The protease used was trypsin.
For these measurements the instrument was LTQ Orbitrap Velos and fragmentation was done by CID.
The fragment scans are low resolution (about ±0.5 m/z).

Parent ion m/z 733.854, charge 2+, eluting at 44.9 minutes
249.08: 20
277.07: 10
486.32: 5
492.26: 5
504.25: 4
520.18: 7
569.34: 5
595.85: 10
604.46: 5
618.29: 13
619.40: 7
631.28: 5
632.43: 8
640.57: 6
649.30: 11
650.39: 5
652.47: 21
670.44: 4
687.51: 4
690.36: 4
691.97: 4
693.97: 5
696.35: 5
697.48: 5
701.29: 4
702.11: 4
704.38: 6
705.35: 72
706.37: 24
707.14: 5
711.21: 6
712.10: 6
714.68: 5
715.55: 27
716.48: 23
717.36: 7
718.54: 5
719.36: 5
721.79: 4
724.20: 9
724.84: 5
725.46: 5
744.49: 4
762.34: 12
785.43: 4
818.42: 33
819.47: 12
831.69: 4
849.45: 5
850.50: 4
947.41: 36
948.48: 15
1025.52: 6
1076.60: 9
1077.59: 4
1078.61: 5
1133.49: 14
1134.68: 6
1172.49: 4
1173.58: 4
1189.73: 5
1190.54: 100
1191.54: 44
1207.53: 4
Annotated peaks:
1190.54 y11
705.35 y6
1191.54 y11 M+1
947.41 y8
818.42 y7
706.37 y6 M+1
652.47 y12^2
249.08 a2
948.48 y8 M+1
1133.49 y10
618.29 y5
819.47 y7 M+1
762.34 b7
649.30 b6
595.85 y11^2
277.07 b2
1076.60 y9
520.18 b5
619.40 y5 M+1
1134.68 y10 M+1
492.26 a5
724.84 parent-18^2
631.28 b6-18
849.45 b8
650.39 b6 M+1
486.32 y4-18
1077.59 y9 M+1
504.25 y4
1173.58 y11-17
1207.53 b11
1172.49 y11-18
Candidate peptides:
- YLGGEEISNDELK | 0.99
Chemical formula: C63H99N15O25
Calculated monoisotopic mass: 1465.6937 Da
Observed mass: 1465.693 Da